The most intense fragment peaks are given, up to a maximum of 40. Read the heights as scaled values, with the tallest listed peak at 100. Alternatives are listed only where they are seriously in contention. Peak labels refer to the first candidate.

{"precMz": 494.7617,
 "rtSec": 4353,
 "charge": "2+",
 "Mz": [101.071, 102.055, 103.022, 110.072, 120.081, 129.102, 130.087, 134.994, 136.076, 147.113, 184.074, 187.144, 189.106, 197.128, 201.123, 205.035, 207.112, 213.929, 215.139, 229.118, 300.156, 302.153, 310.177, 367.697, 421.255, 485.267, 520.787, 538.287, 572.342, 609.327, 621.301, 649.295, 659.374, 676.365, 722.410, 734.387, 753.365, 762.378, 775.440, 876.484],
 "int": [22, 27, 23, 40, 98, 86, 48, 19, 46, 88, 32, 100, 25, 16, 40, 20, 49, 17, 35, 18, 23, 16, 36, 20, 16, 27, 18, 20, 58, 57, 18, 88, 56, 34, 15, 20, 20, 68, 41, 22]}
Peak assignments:
y1+ +K 147.11
y5+ 572.34
y6+ +S 659.37
y1-H2O+ 129.10
y1-NH3+ 130.09
a3+ 302.15
Q immonium 101.07
Proposed sequence: (ac)-ACLSPSQLK (confidence 0.85); else other (confidence 0.15)
Modified residues: acetylation on the N-terminus; Error: +3.0 ppm; Explained intensity: 25%; Cleavages seen: 3 of 8; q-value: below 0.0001; Taxon: Mus musculus

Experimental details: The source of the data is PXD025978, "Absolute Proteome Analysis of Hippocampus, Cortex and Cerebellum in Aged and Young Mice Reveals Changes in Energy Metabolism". The analysed material came from Mus musculus. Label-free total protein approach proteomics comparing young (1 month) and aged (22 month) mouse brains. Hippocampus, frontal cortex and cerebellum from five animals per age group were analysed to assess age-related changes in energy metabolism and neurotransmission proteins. Experimental condition: strain: C57BL/10J; extract: SDS lysate, MED FASP LysC and trypsin digest. The protease used was trypsin. Recorded with HCD fragmentation (instrument: Q Exactive HF).